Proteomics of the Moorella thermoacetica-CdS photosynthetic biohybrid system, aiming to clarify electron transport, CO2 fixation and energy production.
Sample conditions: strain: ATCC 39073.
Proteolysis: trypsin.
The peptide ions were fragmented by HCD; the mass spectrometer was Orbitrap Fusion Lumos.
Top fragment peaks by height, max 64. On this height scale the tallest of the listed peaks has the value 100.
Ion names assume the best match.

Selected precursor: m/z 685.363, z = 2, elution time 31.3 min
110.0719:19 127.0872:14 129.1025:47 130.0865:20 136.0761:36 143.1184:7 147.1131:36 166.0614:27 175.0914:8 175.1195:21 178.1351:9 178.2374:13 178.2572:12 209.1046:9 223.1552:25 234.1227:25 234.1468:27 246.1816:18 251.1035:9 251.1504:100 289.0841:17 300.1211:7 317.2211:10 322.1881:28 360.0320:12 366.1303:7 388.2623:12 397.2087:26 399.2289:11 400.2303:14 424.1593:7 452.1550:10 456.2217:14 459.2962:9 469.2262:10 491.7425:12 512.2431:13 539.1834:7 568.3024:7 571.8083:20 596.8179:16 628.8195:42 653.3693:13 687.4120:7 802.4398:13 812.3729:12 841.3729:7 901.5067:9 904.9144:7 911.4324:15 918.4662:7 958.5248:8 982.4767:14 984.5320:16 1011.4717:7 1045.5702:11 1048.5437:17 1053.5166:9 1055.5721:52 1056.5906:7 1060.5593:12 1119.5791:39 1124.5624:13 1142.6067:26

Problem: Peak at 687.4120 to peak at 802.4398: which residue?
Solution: Spacing 115.0278 -> aspartate (D), residue mass 115.0269.

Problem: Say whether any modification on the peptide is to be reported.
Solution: Yes, this peptide carries oxidation on M4.

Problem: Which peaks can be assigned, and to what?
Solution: 110.0719 (Imm-H), 129.1025 (y1-H2O), 130.0865 (y1-NH3), 147.1131 (y1), 209.1046 (int HA), 223.1552 (a2), 246.1816 (y2), 251.1504 (b2), 317.2211 (y3), 322.1881 (b3), 388.2623 (y4), 456.2217 (b8²⁺), 459.2962 (y5), 469.2262 (b4), 491.7425 (b9²⁺), 568.3024 (b5), 628.8195 (y12²⁺), 653.3693 (prec-CH4SO²⁺), 687.4120 (y7), 802.4398 (y8), 812.3729 (b7), 901.5067 (y9), 911.4324 (b8), 982.4767 (b9), 1048.5437 (y10), 1053.5166 (b10), 1119.5791 (y11), 1124.5624 (b11)

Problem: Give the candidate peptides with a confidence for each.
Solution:
- LHAM[Oxidation]VDEVAAAVK | high